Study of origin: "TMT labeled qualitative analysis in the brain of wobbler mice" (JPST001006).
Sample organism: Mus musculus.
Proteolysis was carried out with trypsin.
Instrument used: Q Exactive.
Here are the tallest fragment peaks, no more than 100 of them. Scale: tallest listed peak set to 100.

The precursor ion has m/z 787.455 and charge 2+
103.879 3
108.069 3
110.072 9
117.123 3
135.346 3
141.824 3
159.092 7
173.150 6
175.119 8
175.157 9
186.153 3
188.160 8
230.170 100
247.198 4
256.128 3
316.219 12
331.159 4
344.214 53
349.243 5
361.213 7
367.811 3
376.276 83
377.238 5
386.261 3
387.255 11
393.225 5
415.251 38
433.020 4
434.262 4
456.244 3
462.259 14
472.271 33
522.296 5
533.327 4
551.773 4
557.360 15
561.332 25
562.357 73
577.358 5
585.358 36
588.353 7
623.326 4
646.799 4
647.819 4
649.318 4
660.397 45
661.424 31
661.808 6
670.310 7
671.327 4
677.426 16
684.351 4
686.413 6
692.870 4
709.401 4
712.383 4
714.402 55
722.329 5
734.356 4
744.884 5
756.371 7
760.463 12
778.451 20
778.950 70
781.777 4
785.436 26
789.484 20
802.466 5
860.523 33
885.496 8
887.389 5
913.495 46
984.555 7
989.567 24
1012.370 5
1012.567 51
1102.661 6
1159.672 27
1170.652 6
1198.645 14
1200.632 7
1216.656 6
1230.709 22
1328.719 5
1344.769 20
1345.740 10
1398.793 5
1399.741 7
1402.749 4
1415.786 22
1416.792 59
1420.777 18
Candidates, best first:
- [TMT6plex]-NAGIEAQVWK[TMT6plex] (confidence 0.99)
PTMs: a TMT 6/10/11-plex tag on the N-terminus and a TMT 6/10/11-plex tag on K10
Chemical formula: C66[13C]8H118N16[15N]2O19
Intensity explained: 64%
Bond coverage: 9 of 9
From protein: Synaptopodin (Synpo, Q8CC35)
Measured neutral mass: 1572.895 Da
Residues whose order the peaks leave open: none
Peak annotations:
y1 +K[TMT6plex]: 376.276
y2 +W: 562.357
y3 +V: 661.424
y4 +Q: 789.484
y5 +A: 860.523
y6 +E: 989.567
y7 +I: 1102.661
y8 +G: 1159.672
y9 +A: 1230.709
b1 +[TMT6plex]-N: 344.214
b2 +A: 415.251
b3 +G: 472.271
b4 +I: 585.358
b5 +E: 714.402
b6 +A: 785.436
b7 +Q: 913.495
b8 +V: 1012.567
b9 +W: 1198.645
a1: 316.219
a2: 387.255
a4: 557.360
a7: 885.496
a9: 1170.652
prec-H2O++: 778.451
prec-NH3++: 778.950
imm W: 159.092
whole tag: 230.170